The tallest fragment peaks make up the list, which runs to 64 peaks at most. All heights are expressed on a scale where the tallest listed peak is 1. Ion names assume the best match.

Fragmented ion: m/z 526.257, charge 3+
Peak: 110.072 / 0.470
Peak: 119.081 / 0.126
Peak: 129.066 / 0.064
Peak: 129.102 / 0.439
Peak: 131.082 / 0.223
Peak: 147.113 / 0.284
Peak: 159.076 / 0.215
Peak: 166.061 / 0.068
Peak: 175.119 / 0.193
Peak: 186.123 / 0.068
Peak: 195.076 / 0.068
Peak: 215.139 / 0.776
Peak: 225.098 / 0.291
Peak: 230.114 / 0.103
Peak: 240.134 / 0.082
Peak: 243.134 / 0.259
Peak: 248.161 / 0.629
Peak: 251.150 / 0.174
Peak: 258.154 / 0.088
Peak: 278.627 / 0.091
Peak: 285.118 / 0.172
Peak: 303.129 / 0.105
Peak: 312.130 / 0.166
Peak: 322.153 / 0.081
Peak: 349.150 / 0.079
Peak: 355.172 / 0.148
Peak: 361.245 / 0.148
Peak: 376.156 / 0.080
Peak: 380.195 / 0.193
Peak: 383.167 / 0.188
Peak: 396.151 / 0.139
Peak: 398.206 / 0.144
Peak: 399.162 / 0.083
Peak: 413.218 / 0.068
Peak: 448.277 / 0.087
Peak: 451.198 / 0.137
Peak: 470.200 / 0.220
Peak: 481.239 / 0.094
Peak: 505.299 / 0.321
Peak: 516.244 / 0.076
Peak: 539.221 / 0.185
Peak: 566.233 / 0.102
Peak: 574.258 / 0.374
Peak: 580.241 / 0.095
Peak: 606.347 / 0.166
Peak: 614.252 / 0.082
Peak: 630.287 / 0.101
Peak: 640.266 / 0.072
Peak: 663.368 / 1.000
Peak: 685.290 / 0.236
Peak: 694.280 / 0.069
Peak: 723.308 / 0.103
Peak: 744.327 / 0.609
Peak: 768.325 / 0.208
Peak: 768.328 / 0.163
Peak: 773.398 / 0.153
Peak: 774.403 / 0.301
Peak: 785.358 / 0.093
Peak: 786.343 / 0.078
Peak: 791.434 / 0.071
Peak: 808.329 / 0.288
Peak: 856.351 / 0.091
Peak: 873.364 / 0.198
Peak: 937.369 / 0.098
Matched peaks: 147.11 y1, 248.16 y2, 361.25 y3, 448.28 y4, 505.30 y5, 606.35 y6, 663.37 y7, 791.43 y8, 159.08 b2, 383.17 b4, 470.20 b5, 685.29 b7, 786.34 b8, 129.10 y1-H2O, 774.40 y8-NH3, 539.22 b6-H2O, 768.33 b8-H2O, 131.08 a2, 355.17 a4, 215.14 int(IT), 225.10 int(SH), 230.11 int(QT), 285.12 int(SSQ-H2O), 303.13 int(SSQ), 312.13 int(SSH), 399.16 int(SSHS), 110.07 Imm-H
Hits:
  ASSHSSQTQGTGSITK (confidence 99%)
Share of listed intensity explained: 59% | Cleavages seen: 12 of 15 | Protein's organism: Canis lupus
Probable second peptide in the scan: LENNEEM[Oxidation]R, 2+, precursor 525.73. Ions: 175.12 y1, 243.13 b2, 322.15 y2, 451.20 y3, 580.24 y4, 694.28 y5, 808.33 y6, 937.37 y7

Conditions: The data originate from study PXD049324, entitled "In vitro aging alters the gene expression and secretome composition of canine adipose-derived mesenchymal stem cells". Biological source: Canis lupus familiaris. Sample conditions: strain: adipose-derived mesenchymal stem cells; material: secretome (conditioned culture medium); health: healthy donor; medium: serum-free DMEM low glucose, 48 h; extract: TCA/deoxycholate protein precipitation, trypsin digest. The peptides result from digestion with trypsin. Analysis was carried out on Q Exactive Plus.